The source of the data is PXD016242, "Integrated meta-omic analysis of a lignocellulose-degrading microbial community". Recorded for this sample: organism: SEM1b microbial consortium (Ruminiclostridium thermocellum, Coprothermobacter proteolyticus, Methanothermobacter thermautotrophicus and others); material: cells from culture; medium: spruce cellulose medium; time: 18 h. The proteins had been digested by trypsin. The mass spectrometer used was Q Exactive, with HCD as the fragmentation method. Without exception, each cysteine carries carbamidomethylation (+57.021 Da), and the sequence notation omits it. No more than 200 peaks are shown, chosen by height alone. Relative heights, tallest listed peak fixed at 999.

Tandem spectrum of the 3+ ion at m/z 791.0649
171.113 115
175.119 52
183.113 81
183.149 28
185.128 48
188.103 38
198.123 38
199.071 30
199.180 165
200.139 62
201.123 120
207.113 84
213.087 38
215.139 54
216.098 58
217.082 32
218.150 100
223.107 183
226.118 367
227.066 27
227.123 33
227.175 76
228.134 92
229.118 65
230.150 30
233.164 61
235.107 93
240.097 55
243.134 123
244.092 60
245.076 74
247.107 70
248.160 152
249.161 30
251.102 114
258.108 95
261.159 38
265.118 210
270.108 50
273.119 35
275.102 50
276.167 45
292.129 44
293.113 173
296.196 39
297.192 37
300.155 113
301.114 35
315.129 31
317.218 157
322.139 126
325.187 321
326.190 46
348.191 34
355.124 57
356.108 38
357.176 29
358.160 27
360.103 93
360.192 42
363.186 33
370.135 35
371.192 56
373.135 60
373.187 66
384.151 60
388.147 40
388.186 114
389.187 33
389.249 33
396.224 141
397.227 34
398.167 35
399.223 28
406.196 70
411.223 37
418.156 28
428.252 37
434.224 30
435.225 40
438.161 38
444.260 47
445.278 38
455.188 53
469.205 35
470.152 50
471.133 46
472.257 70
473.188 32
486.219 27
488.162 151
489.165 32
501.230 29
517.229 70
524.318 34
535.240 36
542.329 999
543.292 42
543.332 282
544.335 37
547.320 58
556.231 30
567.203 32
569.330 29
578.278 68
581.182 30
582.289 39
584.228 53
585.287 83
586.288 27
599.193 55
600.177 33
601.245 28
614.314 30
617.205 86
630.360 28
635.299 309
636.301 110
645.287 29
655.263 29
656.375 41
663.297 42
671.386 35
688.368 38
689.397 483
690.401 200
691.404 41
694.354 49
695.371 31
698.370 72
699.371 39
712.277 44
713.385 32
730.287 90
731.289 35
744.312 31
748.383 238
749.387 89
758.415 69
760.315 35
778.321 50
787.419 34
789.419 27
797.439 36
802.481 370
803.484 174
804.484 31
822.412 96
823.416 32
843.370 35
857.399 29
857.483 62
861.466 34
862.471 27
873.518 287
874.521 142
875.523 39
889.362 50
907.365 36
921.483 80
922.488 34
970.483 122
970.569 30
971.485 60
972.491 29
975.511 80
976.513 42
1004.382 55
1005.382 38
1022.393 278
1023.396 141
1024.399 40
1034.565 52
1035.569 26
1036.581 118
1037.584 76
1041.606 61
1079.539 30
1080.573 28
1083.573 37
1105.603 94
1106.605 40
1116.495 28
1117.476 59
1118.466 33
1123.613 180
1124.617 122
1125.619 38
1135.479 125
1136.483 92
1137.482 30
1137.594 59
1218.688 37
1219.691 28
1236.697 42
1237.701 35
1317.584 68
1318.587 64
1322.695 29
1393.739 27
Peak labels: 200.14 [y2-H2O+], 201.12 [y2-NH3+], 218.15 [y2+], 265.12 [a2+], 275.10 [b2-H2O+], 293.11 [b2+], 317.22 [y3+], 325.19 [int PQV], 326.19 [int PQV isotope], 348.19 [int YAL], 355.12 [int EQD-H2O], 360.10 [int DED], 371.19 [int LEQ], 373.14 [int EQD], 373.19 [int FPQ], 388.19 [b3-H2O+], 389.19 [b3-H2O+ isotope], 396.22 [int PQVA], 397.23 [int PQVA isotope], 406.20 [b3+], 428.25 [y4-NH3+], 445.28 [y4+], 472.26 [int FPQV], 486.22 [int LEQD], 488.16 [int QDED], 489.17 [int QDED isotope], 517.23 [b4-H2O+], 535.24 [b4+], 542.33 [y5+], 543.33 [y5+ isotope], 544.34 [y5+ 2nd isotope], 635.30 [a5+], 636.30 [a5+ isotope], 645.29 [b5-H2O+], 663.30 [b5+], 689.40 [y6+], 690.40 [y6+ isotope], 691.40 [y6+ 2nd isotope], 760.32 [b6-H2O+], 778.32 [b6+], 802.48 [y7+], 803.48 [y7+ isotope], 804.48 [y7+ 2nd isotope], 873.52 [y8+], 874.52 [y8+ isotope], 875.52 [y8+ 2nd isotope], 889.36 [b7-H2O+], 907.37 [b7+], 1004.38 [b8-H2O+], 1005.38 [b8-H2O+ isotope], 1022.39 [b8+], 1023.40 [b8+ isotope], 1024.40 [b8+ 2nd isotope], 1036.58 [y9+], 1037.58 [y9+ isotope], 1317.58 [b11-H2O+], 1318.59 [b11-H2O+ isotope]
Match: EYLEQDEDVLTYALFPQVAK, probability 85% / EYLEQDEDLVTYALFPQVAK, probability 15%
These differ by one swap of neighbours.
Elemental formula: C109H163N23O36; Error: +4.1 ppm; Explained intensity: 47%; Backbone bonds with an ion: 15 of 19; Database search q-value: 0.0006; Order not shown by the fragments: E1-Y2, V9-T11, A19-K20